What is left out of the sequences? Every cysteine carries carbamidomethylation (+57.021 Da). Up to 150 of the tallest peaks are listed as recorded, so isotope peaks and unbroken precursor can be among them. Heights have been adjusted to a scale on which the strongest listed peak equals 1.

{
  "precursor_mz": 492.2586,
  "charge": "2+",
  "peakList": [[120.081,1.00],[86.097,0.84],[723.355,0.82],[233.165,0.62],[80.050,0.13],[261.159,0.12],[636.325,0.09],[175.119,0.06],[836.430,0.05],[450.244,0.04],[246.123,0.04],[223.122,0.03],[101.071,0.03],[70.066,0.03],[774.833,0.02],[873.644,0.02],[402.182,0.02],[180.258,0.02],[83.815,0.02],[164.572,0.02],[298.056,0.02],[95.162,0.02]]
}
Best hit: FISWQFR
Chance of being right: 99%
Modifications: none
Intensity explained: 90%
From protein: Leucine--tRNA ligase (leuS, A0A060HQ85)
Location: 159-165
Protein's organism: Nitrososphaera viennensis
Peaks accounted for: y1 = 175.119, y3 = 450.244, y4 = 636.325, y5 = 723.355, y6 = 836.430, b2 = 261.159, a2 = 233.165, immonium L/I = 86.097, immonium Q = 101.071, immonium F = 120.081

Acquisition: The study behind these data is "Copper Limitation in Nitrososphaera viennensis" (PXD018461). The biological source of the sample is Nitrososphaera viennensis EN76. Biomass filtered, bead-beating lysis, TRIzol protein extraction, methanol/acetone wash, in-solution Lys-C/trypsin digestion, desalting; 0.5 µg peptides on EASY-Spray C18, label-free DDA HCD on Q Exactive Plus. Sample details: strain: EN76; material: cells; treatment: copper limitation (TETA chelator); time: 13 days; extract: TRIzol protein extract. Cleaved with trypsin. The peptides were measured on Q Exactive Plus. Fragments with a clear isotope pattern were recalculated as singly charged ions.